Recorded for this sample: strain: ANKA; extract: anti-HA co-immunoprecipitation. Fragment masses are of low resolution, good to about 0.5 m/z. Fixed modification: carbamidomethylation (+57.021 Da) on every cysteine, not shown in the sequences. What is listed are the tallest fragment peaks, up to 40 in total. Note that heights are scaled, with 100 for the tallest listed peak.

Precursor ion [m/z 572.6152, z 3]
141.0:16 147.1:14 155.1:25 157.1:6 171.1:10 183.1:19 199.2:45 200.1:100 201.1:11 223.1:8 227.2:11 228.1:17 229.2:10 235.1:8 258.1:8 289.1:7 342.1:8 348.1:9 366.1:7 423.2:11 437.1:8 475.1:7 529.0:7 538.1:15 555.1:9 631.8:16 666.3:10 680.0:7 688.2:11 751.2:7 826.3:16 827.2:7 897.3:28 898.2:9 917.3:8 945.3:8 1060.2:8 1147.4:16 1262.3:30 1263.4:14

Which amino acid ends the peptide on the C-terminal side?
Lysine, symbol K.

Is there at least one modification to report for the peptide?
No, nothing to report.

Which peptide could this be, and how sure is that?
NILIDSYACKDFEK
ID confidence: 0.99

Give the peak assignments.
147.1 -> y1, 171.1 -> b3++, 200.1 -> a2, 228.1 -> b2, 258.1 -> y2-H2O, 423.2 -> y3, 538.1 -> y4, 631.8 -> y10++, 666.3 -> y5, 688.2 -> y11++, 826.3 -> y6, 827.2 -> y6 isotope, 897.3 -> y7, 898.2 -> y7 isotope, 1060.2 -> y8, 1147.4 -> y9, 1262.3 -> y10, 1263.4 -> y10 isotope